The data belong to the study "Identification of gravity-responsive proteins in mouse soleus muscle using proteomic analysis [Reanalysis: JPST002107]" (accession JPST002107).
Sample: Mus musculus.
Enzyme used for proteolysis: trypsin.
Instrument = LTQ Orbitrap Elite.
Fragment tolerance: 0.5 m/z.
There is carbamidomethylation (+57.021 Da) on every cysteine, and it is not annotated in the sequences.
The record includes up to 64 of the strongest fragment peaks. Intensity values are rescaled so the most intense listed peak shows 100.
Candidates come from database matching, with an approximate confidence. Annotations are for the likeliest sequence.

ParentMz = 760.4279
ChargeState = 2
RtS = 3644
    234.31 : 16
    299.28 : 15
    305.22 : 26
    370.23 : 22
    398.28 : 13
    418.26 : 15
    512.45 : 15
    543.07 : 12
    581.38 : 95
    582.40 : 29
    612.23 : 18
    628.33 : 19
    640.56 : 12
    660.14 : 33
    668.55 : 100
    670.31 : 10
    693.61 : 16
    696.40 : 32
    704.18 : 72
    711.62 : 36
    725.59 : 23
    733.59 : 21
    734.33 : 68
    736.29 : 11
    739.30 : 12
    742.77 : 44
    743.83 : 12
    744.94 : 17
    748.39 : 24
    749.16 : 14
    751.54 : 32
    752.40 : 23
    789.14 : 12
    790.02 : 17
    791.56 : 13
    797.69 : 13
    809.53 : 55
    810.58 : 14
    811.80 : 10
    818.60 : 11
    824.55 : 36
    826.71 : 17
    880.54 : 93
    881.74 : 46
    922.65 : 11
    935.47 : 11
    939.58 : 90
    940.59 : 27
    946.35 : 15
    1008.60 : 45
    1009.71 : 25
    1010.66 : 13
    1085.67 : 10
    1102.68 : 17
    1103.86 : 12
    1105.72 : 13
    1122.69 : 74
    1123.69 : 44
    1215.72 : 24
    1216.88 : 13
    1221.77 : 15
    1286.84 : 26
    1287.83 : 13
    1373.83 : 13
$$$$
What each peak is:
668.55: y12(2+)
581.38: y5
880.54: y8
939.58: b9
1122.69: y10
704.18: y13(2+)
809.53: y7
1008.60: y9
1123.69: y10 isotope
824.55: b8
751.54: prec-H2O(2+)
696.40: y6
582.40: y5 isotope
940.59: b9 isotope
305.22: y3
1286.84: b12
1009.71: y9 isotope
1215.72: b11
370.23: a4
1102.68: b10
234.31: y2
299.28: b3
512.45: b5
418.26: y4
1221.77: y11
810.58: y7 isotope
1216.88: b11 isotope
1373.83: b13
398.28: b4
1287.83: b12 isotope
1103.86: b10 isotope
640.56: b6
1085.67: b10-NH3
Ranking:
* IANVNKALDYIASK - near certain
Precursor mass error: +0.4 ppm
Intensity explained: 65%
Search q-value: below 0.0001
Organism: Mus musculus
Neutral mass: 1518.841 Da